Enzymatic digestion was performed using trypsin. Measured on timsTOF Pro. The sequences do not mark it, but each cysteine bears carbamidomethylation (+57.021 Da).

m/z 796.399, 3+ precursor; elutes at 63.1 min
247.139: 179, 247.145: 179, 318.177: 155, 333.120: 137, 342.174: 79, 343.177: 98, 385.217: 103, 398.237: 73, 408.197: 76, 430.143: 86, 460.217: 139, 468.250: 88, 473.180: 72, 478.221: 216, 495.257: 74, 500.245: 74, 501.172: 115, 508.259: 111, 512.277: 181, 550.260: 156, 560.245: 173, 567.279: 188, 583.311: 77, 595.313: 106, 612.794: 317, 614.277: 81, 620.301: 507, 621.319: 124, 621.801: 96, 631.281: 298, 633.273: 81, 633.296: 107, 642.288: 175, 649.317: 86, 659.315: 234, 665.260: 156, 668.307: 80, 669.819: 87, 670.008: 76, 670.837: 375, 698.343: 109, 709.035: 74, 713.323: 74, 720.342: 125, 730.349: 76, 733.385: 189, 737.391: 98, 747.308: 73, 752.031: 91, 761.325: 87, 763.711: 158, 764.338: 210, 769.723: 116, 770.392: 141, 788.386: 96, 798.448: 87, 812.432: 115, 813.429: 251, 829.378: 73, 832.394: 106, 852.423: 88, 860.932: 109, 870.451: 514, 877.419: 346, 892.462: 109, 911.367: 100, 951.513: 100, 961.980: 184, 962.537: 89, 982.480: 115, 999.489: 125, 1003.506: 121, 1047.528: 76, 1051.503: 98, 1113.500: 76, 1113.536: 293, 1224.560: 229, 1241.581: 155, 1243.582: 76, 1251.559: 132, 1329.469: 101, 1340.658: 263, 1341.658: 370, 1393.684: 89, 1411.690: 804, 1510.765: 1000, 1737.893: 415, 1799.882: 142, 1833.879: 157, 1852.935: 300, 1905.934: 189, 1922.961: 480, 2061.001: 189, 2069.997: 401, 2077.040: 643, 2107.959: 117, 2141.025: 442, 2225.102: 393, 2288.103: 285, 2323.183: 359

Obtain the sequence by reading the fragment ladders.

Precursor at m/z 796.399 and 3+, hence neutral mass 2386.175 Da.

y-ion series, C-terminus onward, starting at 19.018 (water plus a proton):
y? 620.301: +601.283 = a gap, left open
y? 733.385: +113.084 = L/I
y? 870.451: +137.066 = H
y? 999.489: +129.038 = E
y? 1113.536: +114.047 = N
y? 1241.581: +128.045 = Q
y? 1340.658: +99.077 = V
y? 1411.690: +71.032 = A
y? 1510.765: +99.075 = V
y? 1737.893: +227.128 = a gap that could be A + R, or L/I + N, or Q + V
y? 1922.961: +185.068 = a gap that could be A + N, or G + Q
y? 2069.997: +147.036 = M(+15.99)
y? 2141.025: +71.028 = A
y? 2288.103: +147.078 = F
Interval from the last y ion to the full peptide (MH+): 99.08 = V

With a proton (1.007) as the starting point, the b ladder from the N-terminus reads:
b2 247.145: +246.138 = a gap that could be F + V
b3 318.177: +71.032 = A
b? 764.338: +446.161 = a gap, left open
b? 877.419: +113.081 = L/I
b? 1047.528: +170.109 = a gap that could be A + V, or G + L/I

b 764.338 plus y 1737.893 differs from the neutral mass plus two protons by 114.04 = N

The steps fix VFAM[Oxidation][185.068]NLVAVQNEHL[601.283], where a mass stands for residues that they leave open. I and L are not distinguished.

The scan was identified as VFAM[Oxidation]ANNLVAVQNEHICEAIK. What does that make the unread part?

Gap 185.068 -> AN (185.080)
Gap 601.283 -> C[Carbamidomethyl]EAIK (601.289)
The whole peptide comes to 2386.177 Da, against 2386.175 measured.

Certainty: firm, 99%
Marked peaks: 247.145 [b2], 318.177 [b3], 333.120 [M[Oxidation]AN internal], 342.174 [NNL internal], 398.237 [NLVA internal], 500.245 [y8 2+], 612.794 [y10-NH3 2+], 620.301 [y5], 633.273 [b6-NH3], 670.837 [y11 2+], 733.385 [y6], 747.308 [b7-NH3], 764.338 [b7], 812.432 [y14 2+], 852.423 [y7-H2O], 860.932 [y15-NH3 2+], 870.451 [y7], 877.419 [b8], 961.980 [y17 2+], 982.480 [y8-NH3], 999.489 [y8], 1047.528 [b10], 1113.536 [y9], 1224.560 [y10-NH3], 1241.581 [y10], 1340.658 [y11], 1341.658 [y11 isotope], 1393.684 [y12-H2O], 1411.690 [y12], 1510.765 [y13], 1737.893 [y15], 1905.934 [y17-NH3], 1922.961 [y17], 2069.997 [y18], 2077.040 [y19-CH4SO], 2141.025 [y19], 2288.103 [y20]